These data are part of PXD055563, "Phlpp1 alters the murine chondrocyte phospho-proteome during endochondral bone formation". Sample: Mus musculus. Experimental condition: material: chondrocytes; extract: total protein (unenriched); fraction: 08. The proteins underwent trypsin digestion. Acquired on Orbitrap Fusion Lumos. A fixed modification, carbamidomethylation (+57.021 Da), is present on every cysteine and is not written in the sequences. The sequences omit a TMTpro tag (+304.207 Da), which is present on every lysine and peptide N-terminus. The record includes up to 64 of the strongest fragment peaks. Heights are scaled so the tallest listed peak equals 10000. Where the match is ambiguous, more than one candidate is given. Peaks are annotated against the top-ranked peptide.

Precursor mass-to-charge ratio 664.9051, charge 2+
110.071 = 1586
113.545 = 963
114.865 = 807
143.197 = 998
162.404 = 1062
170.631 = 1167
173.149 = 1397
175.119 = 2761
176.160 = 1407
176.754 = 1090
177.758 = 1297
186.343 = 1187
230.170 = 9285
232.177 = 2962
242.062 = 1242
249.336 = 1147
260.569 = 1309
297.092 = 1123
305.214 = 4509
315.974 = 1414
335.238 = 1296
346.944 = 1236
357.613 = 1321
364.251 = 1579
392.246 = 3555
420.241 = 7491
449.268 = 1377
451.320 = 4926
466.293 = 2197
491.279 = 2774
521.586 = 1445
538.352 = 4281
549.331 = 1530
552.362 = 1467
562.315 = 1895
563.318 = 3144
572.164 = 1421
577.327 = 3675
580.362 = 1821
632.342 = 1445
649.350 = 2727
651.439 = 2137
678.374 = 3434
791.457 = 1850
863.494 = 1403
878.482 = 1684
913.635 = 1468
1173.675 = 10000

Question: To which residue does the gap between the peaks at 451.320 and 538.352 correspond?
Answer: The spacing comes out at 87.032. That corresponds to serine (S), residue mass 87.032.

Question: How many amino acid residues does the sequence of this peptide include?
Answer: The peptide has 7 residues.

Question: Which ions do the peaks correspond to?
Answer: 451.320 -> y1 +K, 538.352 -> y2 +S, 651.439 -> y3 +L, 392.246 -> b1 +S, 449.268 -> b2 +G, 577.327 -> b3 +Q, 678.374 -> b4 +T, 791.457 -> b5 +L, 878.482 -> b6 +S, 364.251 -> a1, 549.331 -> a3, 305.214 -> whole tag

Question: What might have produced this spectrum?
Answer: SGQTLSK (confidence 98%)

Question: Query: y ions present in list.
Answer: y1, y2 and y3.

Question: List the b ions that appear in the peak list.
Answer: b1, b2, b3, b4, b5 and b6.

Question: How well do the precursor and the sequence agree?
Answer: The calculated value is m/z 664.9051, and the resulting error is 0.0 ppm.